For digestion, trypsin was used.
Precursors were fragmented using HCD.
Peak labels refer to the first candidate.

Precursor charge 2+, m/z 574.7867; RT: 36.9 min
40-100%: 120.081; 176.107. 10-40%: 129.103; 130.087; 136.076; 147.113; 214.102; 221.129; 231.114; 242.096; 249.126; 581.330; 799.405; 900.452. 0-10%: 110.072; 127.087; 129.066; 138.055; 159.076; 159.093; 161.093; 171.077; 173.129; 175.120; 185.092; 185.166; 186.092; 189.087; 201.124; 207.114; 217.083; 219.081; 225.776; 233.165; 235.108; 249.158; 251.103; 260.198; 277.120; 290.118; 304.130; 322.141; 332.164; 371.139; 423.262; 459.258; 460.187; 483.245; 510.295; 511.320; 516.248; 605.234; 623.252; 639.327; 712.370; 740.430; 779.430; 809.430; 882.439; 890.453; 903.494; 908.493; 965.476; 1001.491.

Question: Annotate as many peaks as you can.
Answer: 120.081: imm F; 129.103: y1-H2O; 130.087: y1-NH3; 136.076: imm Y; 147.113: y1; 159.076: int. AS; 161.093: int. TS-CO; 171.077: int. TS-H2O; 189.087: int. TS; 219.081: int. SM; 221.129: a2; 231.114: b2-H2O; 249.126: b2; 251.103: int. SY; 260.198: y2; 290.118: int. SMA; 304.130: int. ASY-H2O; 322.141: int. ASY; 332.164: b3-H2O; 423.262: y3; 510.295: y4; 581.330: y5; 712.370: y6; 799.405: y7; 882.439: y8-H2O; 900.452: y8; 1001.491: y9

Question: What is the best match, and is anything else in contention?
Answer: {"FTTSMASYIK": "high"}